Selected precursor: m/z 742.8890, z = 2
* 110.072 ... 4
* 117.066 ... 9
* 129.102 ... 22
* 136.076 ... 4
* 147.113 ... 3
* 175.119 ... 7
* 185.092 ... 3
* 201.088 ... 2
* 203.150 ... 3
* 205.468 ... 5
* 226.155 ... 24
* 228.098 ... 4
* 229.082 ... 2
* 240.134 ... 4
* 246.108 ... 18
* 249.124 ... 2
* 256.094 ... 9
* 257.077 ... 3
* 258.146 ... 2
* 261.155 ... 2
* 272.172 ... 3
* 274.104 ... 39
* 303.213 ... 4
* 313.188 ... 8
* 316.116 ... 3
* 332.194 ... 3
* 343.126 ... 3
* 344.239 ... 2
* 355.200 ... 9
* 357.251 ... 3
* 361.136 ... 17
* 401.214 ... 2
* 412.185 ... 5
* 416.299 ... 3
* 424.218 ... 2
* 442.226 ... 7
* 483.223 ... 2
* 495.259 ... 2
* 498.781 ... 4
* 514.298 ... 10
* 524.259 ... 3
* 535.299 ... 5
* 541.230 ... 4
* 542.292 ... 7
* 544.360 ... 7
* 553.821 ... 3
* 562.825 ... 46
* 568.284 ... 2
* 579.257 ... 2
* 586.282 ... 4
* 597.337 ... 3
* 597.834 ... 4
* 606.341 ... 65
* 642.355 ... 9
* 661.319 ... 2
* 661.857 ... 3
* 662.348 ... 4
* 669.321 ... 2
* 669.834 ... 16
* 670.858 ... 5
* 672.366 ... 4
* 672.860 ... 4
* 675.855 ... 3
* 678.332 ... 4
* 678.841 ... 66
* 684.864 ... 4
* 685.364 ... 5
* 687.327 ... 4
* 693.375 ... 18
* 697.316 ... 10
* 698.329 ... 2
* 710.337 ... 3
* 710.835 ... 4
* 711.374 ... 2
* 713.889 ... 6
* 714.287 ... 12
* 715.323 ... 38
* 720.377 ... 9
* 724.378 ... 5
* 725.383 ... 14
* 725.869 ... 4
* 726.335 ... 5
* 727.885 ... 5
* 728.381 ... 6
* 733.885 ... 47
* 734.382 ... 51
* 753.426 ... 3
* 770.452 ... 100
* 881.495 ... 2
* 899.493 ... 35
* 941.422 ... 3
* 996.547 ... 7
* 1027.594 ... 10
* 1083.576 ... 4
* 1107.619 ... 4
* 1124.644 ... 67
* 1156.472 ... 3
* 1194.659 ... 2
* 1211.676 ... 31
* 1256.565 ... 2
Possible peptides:
1) (cam)-SESPKEPEQLRK - moderate, 65%
2) SE(cam)SPKEPEQLRK - very weak, 15%
Precursor neutral mass: 1483.763 Da
Ion assignments, taking the likeliest candidate:
117.066  a(1)
129.102  y(1)-H2O
147.113  y(1)
185.092  internal SP
226.155  internal PK
240.134  internal KE-H2O
246.108  a(2)
256.094  b(2)-H2O
258.146  internal KE
274.104  b(2)
303.213  y(2)
313.188  internal SPK
343.126  b(3)-H2O
355.200  internal PKE
361.136  b(3)
416.299  y(3)
514.298  y(8)^2+
544.360  y(4)
553.821  y(9)-H2O^2+
562.825  y(9)^2+
586.282  b(5)
597.337  y(10)-H2O^2+
606.341  y(10)^2+
661.319  b(11)-NH3^2+
661.857  y(11)-H2O^2+
662.348  y(11)-NH3^2+
669.834  b(11)^2+
670.858  y(11)^2+
687.327  a(6)
697.316  b(6)-H2O
715.323  b(6)
733.885  prec-H2O^2+
734.382  prec-NH3^2+
753.426  y(6)-NH3
770.452  y(6)
899.493  y(7)
941.422  b(8)
1027.594  y(8)
1107.619  y(9)-NH3
1124.644  y(9)
1194.659  y(10)-NH3
1211.676  y(10)

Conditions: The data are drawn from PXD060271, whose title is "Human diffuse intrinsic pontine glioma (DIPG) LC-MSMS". Derived from Homo sapiens. The sample: material: cells; extract: anti-Flag immunoprecipitation. Enzymatic digestion was performed using trypsin. Instrument: Q Exactive HF (fragmentation by HCD).